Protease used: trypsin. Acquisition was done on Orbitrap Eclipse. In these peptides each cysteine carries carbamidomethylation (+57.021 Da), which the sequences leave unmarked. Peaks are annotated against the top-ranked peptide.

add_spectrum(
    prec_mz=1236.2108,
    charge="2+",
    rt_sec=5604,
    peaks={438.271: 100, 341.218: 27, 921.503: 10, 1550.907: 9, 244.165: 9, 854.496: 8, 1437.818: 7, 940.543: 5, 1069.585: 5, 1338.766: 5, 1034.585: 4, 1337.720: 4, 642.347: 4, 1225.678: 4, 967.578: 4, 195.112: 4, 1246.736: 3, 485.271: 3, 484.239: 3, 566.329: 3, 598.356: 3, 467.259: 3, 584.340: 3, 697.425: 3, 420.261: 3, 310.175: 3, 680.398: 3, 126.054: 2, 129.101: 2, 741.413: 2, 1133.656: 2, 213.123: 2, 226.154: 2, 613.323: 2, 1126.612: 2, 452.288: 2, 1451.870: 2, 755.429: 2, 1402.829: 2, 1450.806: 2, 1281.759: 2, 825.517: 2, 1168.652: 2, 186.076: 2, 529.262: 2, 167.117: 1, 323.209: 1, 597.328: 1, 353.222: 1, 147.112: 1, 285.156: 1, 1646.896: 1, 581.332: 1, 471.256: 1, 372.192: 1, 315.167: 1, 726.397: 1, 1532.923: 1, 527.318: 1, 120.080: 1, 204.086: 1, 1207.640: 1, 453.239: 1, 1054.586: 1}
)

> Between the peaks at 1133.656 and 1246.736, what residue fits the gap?
The gap comes to 113.080. The residue that fits is leucine or isoleucine (L/I), residue mass 113.084.

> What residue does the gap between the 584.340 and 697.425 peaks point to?
Measured gap 113.085 versus residue mass 113.084: a match to leucine or isoleucine (L/I).

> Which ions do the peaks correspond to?
129.101: y1-H2O
147.112: y1
167.117: int(PP-CO)
195.112: int(PP)
226.154: y2-H2O
244.165: y2
285.156: int(AVN)
315.167: int(NSL)
323.209: y3-H2O
341.218: y3
420.261: y4-H2O
438.271: y4
471.256: b5
484.239: int(PTVAD)
566.329: b6-H2O
584.340: b6
680.398: b7-NH3
697.425: b7
825.517: b8
921.503: y9
940.543: b9
1034.585: y10
1069.585: b10
1126.612: b11
1133.656: y11
1225.678: b12
1246.736: y12
1338.766: b13
1402.829: y14
1437.818: b14
1550.907: b15
1646.896: y16

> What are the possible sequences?
VAVNSLLKDEGVLVIPTVADPPPK, probability 99%

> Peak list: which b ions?
b5, b6, b7, b8, b9, b10, b11, b12, b13, b14 and b15.

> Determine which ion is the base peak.
Peak m/z 438.271 -> y4: the last 4 residues (PPPK), charge 1+.

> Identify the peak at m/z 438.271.
The ion at m/z 438.271 is y4, corresponding to the last 4 residues (PPPK), charge 1+.